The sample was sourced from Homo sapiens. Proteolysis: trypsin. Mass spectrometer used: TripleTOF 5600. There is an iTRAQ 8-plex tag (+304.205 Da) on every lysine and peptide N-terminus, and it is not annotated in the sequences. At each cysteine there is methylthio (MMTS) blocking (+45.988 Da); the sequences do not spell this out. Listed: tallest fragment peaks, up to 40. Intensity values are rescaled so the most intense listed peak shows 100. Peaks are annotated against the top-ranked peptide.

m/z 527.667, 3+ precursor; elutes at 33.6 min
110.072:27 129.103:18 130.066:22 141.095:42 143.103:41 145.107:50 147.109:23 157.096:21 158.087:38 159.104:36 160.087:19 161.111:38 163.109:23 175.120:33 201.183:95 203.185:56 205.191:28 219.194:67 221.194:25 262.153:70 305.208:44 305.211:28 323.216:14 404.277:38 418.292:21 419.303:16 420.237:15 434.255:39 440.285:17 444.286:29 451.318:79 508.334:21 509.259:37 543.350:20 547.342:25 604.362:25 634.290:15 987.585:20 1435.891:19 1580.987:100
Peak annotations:
1580.987: precursor
451.318: y_1
305.211: whole tag
508.334: y_2
543.350: b_2-NH3
Rank 1: RVLLGETGK 0.90
Modified residues: only the fixed ones
Calculated monoisotopic mass: 1579.9871 Da
Bonds covered: 2 of 8
Order taken from the database: R1-T7